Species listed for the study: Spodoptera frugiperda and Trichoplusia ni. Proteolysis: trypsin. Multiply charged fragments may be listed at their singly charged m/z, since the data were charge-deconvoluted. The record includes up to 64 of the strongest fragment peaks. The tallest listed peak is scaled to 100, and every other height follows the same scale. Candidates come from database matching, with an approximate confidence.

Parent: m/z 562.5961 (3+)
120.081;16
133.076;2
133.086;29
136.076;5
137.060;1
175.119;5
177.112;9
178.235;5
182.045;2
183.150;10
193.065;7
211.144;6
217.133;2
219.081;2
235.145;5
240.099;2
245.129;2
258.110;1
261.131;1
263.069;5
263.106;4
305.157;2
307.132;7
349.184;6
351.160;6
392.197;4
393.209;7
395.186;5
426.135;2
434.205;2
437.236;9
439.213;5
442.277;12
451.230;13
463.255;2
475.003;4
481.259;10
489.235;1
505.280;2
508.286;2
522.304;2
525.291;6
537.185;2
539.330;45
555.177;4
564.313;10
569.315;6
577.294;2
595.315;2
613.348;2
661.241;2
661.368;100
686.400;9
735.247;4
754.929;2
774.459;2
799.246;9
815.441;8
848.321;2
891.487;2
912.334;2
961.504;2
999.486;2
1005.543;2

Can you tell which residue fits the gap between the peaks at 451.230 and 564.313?
Gap of 113.083 observed, consistent with residue mass 113.084 for leucine or isoleucine (L/I).

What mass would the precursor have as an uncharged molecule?
That works out to 1684.766 Da: (m/z − 1.00728) × 3.

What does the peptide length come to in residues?
Residue count: 13.

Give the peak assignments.
175.119 is y1; 451.230 is y3; 564.313 is y4; 661.368 is y5; 774.459 is y6; 263.069 is b2; 426.135 is b3; 555.177 is b4; 799.246 is b6; 912.334 is b7; 434.205 is y3-NH3; 735.247 is b6-CH4SO; 537.185 is internal YEDE; 120.081 is Imm-F; 136.076 is Imm-Y

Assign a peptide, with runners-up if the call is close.
DM[Oxidation]YEDELIPLFER (0.99)